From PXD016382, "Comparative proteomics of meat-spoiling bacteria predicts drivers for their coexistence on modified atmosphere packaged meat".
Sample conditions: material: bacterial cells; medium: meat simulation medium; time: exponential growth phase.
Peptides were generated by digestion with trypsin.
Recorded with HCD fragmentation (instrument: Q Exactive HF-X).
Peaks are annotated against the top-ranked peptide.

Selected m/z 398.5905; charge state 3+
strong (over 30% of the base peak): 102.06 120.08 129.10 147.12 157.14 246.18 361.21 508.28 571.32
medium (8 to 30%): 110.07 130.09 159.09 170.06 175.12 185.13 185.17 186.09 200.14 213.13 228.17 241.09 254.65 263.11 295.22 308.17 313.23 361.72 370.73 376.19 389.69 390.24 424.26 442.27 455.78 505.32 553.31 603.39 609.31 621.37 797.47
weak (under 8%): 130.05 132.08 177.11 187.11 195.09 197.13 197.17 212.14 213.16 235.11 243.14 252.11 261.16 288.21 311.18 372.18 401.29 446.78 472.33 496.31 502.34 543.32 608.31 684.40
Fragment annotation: 110.07 (immonium H) | 157.14 (a2) | 175.12 (y1) | 185.13 (b2) | 288.21 (y2) | 361.72 (y6-H2O^2) | 370.73 (y6^2) | 390.24 (y7-H2O^2) | 446.78 (y8-H2O^2) | 455.78 (y8^2) | 496.31 (y9-H2O^2) | 502.34 (y4) | 505.32 (y9^2) | 603.39 (y5) | 797.47 (y7)
Suggested sequence: AIVLGHTITIR
Probability: 0.99
Runners-up: none in contention
Mods: none
Elemental formula: C54H96N16O14
Calculated monoisotopic mass: 1192.7292 Da
Intensity explained: 20%
Cleavages seen: 8 of 10
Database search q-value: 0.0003
Source protein: LD-carboxypeptidase (CNY62_07955, A0A1D2LEM5)
Protein positions: 271-281
Protein's organism: Brochothrix thermosphacta
Neutral mass: 1192.750 Da
Order not shown by the fragments: A1-I2, I8-T9
Looks chimeric with: KAIEEIFDVK (3+), giving 147.12 (y1) | 200.14 (b2) | 246.18 (y2) | 313.23 (b3) | 361.21 (y3) | 442.27 (b4) | 508.28 (y4) | 571.32 (b5) | 621.37 (y5) | 684.40 (b6)